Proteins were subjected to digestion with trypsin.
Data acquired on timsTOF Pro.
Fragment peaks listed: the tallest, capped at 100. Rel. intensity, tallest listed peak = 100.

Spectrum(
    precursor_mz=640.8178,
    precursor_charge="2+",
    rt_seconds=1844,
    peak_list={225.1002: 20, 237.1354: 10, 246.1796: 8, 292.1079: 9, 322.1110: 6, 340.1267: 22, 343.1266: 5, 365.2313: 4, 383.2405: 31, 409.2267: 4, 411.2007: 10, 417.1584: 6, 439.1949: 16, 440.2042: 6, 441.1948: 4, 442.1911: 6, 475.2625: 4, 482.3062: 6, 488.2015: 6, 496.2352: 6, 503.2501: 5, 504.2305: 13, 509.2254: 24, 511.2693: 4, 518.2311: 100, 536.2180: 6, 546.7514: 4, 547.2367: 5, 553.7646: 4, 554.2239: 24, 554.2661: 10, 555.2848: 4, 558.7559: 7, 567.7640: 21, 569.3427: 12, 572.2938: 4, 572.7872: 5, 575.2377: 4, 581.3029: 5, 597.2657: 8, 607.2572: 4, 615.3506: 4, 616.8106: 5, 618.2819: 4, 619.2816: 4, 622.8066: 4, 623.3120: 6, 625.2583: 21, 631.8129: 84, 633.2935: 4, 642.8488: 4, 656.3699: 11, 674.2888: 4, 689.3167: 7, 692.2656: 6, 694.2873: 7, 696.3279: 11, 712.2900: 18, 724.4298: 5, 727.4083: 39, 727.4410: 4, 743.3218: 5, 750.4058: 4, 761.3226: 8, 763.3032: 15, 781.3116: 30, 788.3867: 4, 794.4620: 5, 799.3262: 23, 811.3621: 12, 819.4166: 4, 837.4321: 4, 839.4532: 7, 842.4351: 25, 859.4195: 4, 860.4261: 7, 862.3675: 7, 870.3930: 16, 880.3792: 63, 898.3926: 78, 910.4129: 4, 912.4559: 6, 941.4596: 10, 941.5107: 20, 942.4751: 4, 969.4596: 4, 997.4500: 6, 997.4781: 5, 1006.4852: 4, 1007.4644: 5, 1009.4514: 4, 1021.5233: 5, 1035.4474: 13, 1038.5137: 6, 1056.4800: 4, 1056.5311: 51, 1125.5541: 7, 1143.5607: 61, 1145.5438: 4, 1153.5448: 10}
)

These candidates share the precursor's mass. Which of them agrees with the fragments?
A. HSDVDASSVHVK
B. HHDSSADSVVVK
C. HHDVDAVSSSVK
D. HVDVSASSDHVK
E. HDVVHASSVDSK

It's A: HSDVDASSVHVK.

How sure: 99%
Peak annotations: 518.2311 b10^2+, 631.8129 precursor-H2O^2+, 898.3926 b9, 880.3792 b9-H2O, 1143.5607 y11, 1056.5311 y10, 727.4083 y7, 383.2405 y3, 781.3116 b8-H2O, 842.4351 y8, 509.2254 b10-H2O^2+, 554.2239 b5, 799.3262 b8, 340.1267 b3, 625.2583 b6, 567.7640 b11^2+, 941.5107 y9, 225.1002 b2, 712.2900 b7, 439.1949 b4, 870.3930 a9, 1035.4474 b10, 569.3427 y5, 656.3699 y6, 237.1354 internal-VH, 411.2007 a4, 597.2657 a6, 246.1796 y2, 558.7559 b11-H2O^2+, 1125.5541 y11-H2O, 694.2873 b7-H2O, 482.3062 y4, 536.2180 b5-H2O, 1038.5137 y10-H2O, 322.1110 b3-H2O, 607.2572 b6-H2O, 572.2938 y11^2+, 365.2313 y3-H2O